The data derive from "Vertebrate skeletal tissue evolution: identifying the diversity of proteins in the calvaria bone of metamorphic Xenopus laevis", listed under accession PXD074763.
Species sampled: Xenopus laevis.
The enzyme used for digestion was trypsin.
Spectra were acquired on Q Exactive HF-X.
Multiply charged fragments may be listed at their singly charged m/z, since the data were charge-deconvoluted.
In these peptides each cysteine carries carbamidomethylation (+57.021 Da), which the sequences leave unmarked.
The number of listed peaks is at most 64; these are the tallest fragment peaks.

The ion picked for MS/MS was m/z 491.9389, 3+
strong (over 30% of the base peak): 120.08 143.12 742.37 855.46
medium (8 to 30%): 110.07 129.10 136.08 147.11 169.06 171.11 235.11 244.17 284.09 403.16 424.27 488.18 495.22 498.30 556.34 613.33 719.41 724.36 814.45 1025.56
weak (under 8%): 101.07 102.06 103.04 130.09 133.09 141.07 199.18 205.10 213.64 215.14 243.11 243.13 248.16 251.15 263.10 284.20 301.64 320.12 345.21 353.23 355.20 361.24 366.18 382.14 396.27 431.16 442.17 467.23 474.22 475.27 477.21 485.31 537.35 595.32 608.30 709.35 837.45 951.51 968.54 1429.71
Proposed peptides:
* GINQLTQYALQPK (confidence 0.99)
Modified residues: none
Chemical formula: C66H108N18O20
Share of listed intensity explained: 21%
Cleavages seen: 6 of 12
Residues the ladder does not order: G1-I2, N3-Q7, L10-Q11
Marked peaks: 143.12 -> a2, 171.11 -> b2, 136.08 -> Imm-Y, 244.17 -> y2, 129.10 -> y1-H2O, 147.11 -> y1, 556.34 -> y5, 719.41 -> y6, 130.09 -> y1-NH3, 101.07 -> Imm-Q, 485.31 -> y4, 355.20 -> y3-NH3